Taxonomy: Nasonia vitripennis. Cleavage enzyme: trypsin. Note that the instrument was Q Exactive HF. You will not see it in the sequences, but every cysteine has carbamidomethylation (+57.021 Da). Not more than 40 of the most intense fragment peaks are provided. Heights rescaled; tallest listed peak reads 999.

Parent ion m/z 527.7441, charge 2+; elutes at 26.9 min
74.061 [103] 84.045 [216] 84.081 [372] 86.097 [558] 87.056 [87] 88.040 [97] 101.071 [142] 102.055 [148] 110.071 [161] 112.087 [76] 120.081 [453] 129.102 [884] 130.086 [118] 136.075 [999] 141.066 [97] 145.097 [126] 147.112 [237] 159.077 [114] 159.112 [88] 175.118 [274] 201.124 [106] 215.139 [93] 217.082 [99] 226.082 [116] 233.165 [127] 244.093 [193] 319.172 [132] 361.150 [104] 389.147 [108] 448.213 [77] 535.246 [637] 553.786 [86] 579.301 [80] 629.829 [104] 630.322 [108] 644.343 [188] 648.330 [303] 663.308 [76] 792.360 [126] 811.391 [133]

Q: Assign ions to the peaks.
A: {"175.118": "y1 +R", "319.172": "y3 +GS", "448.213": "y4 +E", "535.246": "y5 +S", "648.330": "y6 +L", "811.391": "y7 +Y", "244.093": "b2 +EN", "630.322": "y6-H2O", "226.082": "b2-H2O", "389.147": "b3-H2O", "102.055": "a1", "201.124": "LS internal", "217.082": "SE internal", "84.045": "imm E-H2O", "86.097": "imm L/I", "87.056": "imm N", "112.087": "imm R-NH3", "136.075": "imm Y"}

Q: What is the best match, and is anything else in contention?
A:
#1 ENYLSEGSR | 0.99

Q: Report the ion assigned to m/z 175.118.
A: m/z 175.118 is identified as y1, representing the last residue (R), charge 1+.

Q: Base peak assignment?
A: m/z 136.075 is due to imm Y, that is, the immonium ion of tyrosine.

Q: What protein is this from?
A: E1 ubiquitin-activating enzyme (A0A7M7T829), residues 439 to 447.